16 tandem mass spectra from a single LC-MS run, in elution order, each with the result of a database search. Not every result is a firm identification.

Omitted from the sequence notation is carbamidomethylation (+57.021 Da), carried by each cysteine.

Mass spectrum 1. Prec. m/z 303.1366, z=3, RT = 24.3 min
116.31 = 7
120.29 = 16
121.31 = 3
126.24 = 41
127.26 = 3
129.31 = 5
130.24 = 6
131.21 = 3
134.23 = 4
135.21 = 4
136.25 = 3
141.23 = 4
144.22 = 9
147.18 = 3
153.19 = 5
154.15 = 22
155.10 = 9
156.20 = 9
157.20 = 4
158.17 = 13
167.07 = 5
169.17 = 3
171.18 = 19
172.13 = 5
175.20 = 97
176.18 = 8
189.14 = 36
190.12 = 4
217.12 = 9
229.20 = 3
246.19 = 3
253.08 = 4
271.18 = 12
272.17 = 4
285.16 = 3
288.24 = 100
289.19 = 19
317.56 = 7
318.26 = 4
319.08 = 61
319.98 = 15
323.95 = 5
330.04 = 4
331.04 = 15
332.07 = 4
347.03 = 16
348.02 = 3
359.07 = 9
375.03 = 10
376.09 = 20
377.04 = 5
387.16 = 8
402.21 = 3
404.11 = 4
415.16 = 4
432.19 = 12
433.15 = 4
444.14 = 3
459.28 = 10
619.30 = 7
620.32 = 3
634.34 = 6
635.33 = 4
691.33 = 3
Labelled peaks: none
Ranking: unassigned

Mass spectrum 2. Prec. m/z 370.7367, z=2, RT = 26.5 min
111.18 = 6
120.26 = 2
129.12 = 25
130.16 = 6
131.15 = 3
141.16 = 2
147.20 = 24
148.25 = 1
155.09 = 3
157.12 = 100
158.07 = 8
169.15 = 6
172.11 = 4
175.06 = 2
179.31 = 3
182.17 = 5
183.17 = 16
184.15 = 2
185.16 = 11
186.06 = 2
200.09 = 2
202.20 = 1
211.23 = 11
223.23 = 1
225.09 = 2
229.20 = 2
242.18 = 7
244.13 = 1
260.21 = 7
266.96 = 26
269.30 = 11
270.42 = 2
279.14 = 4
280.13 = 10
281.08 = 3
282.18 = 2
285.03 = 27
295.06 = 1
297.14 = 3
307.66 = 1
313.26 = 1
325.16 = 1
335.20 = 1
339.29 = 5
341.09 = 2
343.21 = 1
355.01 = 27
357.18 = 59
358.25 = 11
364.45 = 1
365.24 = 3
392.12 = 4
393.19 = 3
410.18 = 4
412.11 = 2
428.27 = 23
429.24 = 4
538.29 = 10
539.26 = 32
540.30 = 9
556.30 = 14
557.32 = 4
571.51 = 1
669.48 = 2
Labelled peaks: y1 147.20, y2 260.21, y3 357.18, y4 428.27, y5 556.30, b2 185.16, y1-H2O 129.12, y2-H2O 242.18, y3-H2O 339.29, y5-H2O 538.29, a2 157.12, y3 13C 358.25, y4 13C 429.24, y5 13C 557.32
Ranking:
  ALQAPLK: 95%
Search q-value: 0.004; Residues the ladder does not order: A1-L2

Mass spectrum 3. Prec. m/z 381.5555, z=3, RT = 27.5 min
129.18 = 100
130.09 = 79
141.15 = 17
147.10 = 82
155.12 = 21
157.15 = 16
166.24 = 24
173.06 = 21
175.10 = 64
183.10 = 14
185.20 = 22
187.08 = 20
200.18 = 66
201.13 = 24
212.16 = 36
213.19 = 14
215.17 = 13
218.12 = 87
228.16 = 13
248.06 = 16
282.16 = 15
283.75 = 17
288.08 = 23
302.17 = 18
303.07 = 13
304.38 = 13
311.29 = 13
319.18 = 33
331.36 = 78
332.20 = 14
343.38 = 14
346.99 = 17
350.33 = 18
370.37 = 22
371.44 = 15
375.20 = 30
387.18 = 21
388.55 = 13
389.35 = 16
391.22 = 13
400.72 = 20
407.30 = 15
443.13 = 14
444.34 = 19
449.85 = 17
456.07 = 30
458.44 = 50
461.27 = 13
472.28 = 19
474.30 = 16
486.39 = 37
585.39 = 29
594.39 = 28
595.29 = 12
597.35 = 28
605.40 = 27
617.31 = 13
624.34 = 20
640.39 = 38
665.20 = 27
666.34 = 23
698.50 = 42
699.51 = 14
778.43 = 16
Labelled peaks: y1 147.10, y2 218.12, y3 331.36, y4 444.34, y7²⁺ 400.72, y8²⁺ 458.44, b2 228.16, b6²⁺ 350.33, y1-H2O 129.18, a2 or y2-H2O 200.18
Ranking:
  NLDREAIIAK: 85%
  anything else: 15%
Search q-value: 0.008; Protein: DNA polymerase I (polA, A0A1S1P3R8); Residues the ladder does not order: N1-L2, R4-A6

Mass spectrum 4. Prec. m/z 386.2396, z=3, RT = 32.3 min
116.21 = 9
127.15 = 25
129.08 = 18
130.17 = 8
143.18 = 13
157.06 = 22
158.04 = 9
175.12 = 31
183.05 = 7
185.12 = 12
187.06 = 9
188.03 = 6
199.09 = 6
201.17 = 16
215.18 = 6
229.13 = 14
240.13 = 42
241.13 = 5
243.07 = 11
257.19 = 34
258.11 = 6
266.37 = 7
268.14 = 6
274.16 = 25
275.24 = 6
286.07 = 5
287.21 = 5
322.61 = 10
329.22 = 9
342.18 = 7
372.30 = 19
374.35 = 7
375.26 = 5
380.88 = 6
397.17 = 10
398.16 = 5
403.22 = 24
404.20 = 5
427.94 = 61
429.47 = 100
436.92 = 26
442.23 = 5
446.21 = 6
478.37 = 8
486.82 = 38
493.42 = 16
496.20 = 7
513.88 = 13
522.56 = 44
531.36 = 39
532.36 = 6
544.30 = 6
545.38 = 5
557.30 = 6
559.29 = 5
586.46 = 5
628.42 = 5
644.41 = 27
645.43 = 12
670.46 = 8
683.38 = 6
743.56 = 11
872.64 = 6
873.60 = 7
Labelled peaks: y3 374.35, y5 544.30, y6²⁺ 329.22, y8²⁺ 429.47, b2 201.17, b7 670.46, b9²⁺ 427.94, y1-H2O 129.08, b2-H2O 183.05
Ranking:
  TVVEALGLARK: 50%
  anything else: 50%

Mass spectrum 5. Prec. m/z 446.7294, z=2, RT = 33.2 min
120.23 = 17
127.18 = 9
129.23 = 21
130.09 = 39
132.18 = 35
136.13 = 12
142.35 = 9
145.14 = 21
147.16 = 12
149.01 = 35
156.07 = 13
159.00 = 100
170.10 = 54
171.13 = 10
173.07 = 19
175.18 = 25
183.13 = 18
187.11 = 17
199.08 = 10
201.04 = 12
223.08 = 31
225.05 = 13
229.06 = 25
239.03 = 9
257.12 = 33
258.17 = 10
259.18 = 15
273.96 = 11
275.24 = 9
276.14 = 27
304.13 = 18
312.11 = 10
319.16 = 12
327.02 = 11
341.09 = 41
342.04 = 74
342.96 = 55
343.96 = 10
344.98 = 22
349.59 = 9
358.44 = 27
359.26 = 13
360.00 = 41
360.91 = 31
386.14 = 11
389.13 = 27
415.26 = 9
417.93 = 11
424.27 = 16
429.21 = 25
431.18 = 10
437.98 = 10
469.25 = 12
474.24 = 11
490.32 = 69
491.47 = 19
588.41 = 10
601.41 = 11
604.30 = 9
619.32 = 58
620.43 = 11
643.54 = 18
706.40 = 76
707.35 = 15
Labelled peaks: y1 175.18, y2 276.14, y3 389.13, y4 490.32, y5 619.32, y6 706.40, y2-NH3 259.18, parent-H2O²⁺ 437.98, y4 13C 491.47, y5 13C 620.43, y6 13C 707.35
Ranking:
  WSETLTR: 98%
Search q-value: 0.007; Protein: Valine--tRNA ligase (valS, A0AAX3WGP4); Residues the ladder does not order: none

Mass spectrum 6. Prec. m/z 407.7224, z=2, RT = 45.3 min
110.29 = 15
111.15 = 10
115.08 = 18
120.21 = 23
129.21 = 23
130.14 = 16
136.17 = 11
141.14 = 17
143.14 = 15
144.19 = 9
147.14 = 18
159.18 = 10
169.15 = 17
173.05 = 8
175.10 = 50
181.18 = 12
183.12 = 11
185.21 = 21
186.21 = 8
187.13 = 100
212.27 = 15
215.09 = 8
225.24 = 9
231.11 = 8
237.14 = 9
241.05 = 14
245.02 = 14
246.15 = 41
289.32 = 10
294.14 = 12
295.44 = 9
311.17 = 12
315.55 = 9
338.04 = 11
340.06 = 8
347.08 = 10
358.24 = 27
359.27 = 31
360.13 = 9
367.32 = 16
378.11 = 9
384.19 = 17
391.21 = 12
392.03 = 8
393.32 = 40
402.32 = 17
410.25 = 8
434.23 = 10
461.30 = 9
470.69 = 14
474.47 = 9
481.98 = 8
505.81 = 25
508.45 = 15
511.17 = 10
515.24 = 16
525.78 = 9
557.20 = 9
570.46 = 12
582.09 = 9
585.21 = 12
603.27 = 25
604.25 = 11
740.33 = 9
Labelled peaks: none
Ranking: unassigned

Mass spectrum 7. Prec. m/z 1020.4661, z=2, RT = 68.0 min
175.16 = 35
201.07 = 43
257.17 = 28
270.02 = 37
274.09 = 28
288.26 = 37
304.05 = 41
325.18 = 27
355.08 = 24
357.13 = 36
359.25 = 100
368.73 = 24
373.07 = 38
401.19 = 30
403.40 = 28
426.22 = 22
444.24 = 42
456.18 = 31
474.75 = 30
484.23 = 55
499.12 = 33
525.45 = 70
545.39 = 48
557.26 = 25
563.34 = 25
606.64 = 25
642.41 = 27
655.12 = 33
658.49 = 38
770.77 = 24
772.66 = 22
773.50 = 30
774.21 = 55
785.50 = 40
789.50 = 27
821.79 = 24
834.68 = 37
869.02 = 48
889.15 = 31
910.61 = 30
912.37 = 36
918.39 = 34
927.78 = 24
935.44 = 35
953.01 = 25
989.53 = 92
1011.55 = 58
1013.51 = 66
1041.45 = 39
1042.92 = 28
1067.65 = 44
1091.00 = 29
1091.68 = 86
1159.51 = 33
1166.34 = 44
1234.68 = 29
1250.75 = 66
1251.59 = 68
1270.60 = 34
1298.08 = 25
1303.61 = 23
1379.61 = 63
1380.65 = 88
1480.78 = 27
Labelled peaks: none
Ranking: no confident match

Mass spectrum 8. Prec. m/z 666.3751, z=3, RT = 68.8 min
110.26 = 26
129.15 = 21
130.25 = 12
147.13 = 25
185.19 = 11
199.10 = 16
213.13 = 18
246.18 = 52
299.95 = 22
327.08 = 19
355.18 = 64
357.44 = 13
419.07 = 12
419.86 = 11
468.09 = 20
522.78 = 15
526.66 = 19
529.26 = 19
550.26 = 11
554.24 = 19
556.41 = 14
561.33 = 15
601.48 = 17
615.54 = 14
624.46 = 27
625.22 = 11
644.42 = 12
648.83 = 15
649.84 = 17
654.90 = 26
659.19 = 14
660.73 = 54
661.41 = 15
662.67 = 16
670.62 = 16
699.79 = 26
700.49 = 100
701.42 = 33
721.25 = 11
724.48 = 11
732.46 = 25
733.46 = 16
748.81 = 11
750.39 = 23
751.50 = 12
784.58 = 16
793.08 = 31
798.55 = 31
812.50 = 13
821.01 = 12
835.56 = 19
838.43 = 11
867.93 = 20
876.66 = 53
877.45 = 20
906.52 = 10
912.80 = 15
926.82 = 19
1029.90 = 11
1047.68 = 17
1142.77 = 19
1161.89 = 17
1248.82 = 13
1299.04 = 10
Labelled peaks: none
Ranking: no confident match

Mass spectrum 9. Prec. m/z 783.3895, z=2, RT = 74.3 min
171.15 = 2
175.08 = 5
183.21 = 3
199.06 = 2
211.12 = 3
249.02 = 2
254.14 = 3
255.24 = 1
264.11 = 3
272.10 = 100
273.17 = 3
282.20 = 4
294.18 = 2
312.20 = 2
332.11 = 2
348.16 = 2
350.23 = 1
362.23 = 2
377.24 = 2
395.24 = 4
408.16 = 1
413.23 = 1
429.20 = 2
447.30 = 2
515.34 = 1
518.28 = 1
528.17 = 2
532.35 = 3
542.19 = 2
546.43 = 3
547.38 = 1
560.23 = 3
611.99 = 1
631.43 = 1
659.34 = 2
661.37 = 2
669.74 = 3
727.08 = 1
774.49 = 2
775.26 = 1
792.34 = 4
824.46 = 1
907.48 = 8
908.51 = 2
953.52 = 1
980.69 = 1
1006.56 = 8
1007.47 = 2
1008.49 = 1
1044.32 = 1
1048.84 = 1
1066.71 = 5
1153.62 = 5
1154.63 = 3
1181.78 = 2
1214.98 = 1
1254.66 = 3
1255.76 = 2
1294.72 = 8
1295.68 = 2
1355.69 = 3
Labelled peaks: none
Ranking: no reliable match

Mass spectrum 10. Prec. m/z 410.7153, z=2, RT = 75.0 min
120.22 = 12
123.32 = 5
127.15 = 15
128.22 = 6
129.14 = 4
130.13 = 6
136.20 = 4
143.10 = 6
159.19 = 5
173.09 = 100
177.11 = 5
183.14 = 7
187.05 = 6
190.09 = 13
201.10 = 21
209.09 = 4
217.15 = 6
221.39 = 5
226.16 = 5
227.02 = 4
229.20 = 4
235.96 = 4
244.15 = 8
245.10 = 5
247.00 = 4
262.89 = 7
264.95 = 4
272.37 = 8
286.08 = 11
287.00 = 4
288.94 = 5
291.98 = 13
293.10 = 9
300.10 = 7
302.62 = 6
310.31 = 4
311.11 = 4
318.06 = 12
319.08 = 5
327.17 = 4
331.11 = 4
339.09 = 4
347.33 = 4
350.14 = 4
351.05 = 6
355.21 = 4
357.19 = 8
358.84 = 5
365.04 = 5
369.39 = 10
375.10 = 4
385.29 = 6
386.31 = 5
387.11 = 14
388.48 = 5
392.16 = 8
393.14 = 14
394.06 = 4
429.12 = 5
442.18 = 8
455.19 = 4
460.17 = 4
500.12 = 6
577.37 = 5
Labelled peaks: none
Ranking: none found

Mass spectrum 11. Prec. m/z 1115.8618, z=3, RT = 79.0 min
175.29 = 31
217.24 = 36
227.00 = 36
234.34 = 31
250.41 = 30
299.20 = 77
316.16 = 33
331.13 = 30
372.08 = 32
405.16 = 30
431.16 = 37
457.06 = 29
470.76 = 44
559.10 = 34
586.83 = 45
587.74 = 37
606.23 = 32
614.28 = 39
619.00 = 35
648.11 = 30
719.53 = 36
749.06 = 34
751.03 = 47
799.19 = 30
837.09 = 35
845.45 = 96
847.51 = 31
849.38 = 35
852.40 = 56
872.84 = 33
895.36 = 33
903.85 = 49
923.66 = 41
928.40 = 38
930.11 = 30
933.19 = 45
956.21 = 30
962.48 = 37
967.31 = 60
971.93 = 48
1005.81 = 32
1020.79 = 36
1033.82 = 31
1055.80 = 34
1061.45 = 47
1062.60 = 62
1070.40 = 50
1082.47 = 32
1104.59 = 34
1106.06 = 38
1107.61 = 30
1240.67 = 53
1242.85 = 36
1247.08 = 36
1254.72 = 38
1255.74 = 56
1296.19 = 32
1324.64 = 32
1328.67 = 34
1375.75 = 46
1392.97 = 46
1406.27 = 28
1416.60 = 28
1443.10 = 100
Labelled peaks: none
Ranking: not identified

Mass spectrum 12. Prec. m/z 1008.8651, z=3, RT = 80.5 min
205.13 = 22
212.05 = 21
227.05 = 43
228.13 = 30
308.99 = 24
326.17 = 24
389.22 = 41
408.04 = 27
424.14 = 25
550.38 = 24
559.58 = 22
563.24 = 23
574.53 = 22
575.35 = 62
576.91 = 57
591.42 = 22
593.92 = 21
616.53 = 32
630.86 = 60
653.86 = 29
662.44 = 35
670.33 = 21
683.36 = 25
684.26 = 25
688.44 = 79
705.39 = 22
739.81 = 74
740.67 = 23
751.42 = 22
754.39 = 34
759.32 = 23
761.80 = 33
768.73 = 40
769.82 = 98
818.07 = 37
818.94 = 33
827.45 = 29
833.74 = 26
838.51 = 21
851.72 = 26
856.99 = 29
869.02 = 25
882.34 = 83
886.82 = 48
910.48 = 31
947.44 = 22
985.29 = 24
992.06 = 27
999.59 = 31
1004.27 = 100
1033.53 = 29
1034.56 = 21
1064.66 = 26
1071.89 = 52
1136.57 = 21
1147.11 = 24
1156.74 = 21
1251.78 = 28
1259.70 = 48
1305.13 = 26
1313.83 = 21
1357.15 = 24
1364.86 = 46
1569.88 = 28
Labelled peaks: none
Ranking: not identified

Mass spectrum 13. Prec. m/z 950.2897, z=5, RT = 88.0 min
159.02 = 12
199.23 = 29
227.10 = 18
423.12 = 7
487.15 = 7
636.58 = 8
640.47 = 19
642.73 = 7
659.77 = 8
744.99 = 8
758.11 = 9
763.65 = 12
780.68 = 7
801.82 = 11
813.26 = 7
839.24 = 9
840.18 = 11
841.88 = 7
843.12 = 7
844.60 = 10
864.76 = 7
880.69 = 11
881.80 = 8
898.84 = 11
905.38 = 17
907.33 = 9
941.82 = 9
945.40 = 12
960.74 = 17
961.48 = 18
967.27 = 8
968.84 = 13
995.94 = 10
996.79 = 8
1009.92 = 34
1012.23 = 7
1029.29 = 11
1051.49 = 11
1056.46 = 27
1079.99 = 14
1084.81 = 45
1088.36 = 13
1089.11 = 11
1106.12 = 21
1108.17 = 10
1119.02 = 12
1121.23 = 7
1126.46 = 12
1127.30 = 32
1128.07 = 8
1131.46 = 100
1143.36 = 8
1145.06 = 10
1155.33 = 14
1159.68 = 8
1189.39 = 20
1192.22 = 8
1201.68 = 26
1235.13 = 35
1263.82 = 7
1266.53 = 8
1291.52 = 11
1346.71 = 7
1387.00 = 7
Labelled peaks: none
Ranking: unassigned

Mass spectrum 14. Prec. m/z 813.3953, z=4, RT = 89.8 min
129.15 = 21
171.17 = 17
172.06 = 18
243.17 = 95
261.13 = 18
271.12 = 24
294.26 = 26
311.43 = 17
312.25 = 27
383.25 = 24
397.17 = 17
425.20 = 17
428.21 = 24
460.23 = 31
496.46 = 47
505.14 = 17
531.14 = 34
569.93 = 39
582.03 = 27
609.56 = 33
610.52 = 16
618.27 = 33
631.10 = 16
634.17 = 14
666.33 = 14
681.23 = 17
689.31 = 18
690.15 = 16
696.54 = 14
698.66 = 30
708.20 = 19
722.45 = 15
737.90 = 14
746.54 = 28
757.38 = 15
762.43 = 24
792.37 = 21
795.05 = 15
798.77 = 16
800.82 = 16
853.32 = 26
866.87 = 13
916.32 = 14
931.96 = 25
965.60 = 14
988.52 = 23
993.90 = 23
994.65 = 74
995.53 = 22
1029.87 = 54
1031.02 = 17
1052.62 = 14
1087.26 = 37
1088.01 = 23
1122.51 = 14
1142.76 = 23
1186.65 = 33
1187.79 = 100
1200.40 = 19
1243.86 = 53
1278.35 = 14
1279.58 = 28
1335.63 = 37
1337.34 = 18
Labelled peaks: none
Ranking: unassigned

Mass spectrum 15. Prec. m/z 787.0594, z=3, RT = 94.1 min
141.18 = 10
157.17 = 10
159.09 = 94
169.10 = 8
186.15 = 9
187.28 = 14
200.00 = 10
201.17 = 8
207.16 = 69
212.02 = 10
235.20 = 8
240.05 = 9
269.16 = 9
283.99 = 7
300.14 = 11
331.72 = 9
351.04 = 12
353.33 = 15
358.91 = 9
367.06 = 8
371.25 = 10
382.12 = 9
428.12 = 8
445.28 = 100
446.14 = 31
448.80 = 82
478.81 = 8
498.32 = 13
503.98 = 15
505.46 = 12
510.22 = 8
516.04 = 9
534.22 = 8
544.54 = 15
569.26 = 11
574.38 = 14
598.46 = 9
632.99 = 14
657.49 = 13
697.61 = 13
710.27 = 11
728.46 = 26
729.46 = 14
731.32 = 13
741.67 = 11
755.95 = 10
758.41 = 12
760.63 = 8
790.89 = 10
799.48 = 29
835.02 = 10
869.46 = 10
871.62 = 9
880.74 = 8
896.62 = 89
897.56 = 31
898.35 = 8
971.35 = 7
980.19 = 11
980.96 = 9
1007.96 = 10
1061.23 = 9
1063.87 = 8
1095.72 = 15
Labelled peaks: none
Ranking: no confident match

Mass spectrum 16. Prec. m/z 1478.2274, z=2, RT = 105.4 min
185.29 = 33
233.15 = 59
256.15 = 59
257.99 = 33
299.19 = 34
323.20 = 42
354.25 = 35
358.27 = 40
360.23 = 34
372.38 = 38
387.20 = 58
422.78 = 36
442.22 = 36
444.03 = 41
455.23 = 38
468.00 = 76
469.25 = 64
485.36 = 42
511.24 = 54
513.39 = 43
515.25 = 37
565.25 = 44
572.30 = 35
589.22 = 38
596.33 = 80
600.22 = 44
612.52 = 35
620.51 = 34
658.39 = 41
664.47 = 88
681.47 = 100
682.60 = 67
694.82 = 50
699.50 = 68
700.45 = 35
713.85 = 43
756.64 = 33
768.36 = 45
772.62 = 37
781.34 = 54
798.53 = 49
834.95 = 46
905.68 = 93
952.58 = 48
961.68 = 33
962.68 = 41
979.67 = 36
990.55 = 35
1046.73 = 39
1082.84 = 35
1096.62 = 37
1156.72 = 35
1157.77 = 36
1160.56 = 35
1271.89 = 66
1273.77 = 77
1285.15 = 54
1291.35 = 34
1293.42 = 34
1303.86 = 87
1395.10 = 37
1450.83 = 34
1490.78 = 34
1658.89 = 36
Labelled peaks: y4 468.00, y7 781.34, y10 1156.72, b6 600.22, b7 699.50, b8 798.53, b7 13C 700.45
Ranking:
  GETQALVVATLGTGEDEQFIDALEGTYK: 60%
  anything else: 40%

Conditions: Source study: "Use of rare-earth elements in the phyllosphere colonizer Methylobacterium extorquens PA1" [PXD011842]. In terms of species, the sample is from Methylorubrum extorquens PA1. Proteins were subjected to digestion with trypsin. Fragment spectra were generated by HCD and measured on Orbitrap Fusion. Expect fragment mass errors of up to 0.5 m/z.